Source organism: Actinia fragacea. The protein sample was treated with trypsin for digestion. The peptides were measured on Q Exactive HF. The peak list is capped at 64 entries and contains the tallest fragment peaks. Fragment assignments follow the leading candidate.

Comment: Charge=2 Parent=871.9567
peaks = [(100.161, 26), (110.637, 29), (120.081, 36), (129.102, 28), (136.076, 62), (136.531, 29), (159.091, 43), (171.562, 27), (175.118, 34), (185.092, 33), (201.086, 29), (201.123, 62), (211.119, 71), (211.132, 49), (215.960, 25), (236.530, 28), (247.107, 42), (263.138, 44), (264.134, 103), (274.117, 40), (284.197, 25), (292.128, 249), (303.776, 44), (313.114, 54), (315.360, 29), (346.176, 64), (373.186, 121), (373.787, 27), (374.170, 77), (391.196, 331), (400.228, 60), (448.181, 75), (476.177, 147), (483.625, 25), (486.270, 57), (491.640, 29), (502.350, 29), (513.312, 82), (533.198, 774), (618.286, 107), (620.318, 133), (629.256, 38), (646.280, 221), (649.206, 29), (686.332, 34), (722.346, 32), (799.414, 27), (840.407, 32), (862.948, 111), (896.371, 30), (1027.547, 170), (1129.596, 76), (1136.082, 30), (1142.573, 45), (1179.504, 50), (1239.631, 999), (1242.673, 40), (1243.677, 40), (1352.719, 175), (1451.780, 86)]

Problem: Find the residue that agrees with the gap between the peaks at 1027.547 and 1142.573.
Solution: Taking the difference yields 115.026, in agreement with aspartate (D), residue mass 115.027.

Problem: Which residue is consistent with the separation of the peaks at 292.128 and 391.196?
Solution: Taking the difference yields 99.068, in agreement with valine (V), residue mass 99.068.

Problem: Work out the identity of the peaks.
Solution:
175.118	y1 +R
400.228	y4 +GPA
513.312	y5 +I
1027.547	y10
1142.573	y11 +D
1239.631	y12 +P
620.318	y12^2
1352.719	y13 +L
1451.780	y14 +V
292.128	b2 +QY
391.196	b3 +V
799.414	y15-NH3^2
274.117	b2-H2O
373.186	b3-H2O
374.170	b3-NH3
486.270	b4-H2O
264.134	a2
862.948	precursor-H2O^2
263.138	internal YV
136.076	imm Y

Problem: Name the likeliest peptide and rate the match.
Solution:
#1 QYVLPDGSQIEIGPAR [99%]

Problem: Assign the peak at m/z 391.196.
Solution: m/z 391.196 = b3; the first 3 residues (QYV), charge 1+.

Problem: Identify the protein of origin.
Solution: Alpha-centractin (LOC116301964, A0A6P8IJV0, Actinia tenebrosa), residues 240 to 255.

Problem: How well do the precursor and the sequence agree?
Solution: Referenced to the computed m/z of 871.9572, the error is -0.6 ppm.